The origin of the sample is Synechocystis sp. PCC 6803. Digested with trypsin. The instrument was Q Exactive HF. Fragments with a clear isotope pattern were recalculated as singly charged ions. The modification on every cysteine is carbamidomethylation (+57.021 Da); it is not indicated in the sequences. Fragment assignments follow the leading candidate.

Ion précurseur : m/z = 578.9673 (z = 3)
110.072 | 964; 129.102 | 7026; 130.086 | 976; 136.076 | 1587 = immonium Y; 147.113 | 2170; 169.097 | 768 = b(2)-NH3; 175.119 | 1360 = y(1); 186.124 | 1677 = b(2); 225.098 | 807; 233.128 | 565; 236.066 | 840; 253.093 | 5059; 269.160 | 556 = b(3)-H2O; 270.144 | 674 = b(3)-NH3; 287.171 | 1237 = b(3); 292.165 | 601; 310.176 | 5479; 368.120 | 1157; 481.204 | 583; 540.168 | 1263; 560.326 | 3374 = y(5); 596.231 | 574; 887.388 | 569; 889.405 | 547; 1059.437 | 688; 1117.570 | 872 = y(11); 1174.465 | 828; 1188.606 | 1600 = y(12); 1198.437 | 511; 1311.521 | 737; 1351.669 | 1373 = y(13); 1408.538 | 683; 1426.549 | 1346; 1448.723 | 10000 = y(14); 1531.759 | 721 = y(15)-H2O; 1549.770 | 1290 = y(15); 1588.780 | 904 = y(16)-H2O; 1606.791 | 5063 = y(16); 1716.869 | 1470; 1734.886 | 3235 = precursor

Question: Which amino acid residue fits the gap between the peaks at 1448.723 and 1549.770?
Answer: The gap is 101.047, which matches threonine (T), residue mass 101.048.

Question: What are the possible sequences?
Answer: KGTPYAAQTAADSAARR
Reliability: very high
Lower-ranked matches: none

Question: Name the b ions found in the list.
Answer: b2 and b3.

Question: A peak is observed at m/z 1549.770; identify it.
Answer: Peak at m/z 1549.770, assigned y(15): the last 15 residues (TPYAAQTAADSAARR), charge 1+.

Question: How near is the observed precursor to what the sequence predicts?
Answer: The m/z calculates to 578.9676, so the error is -0.5 ppm.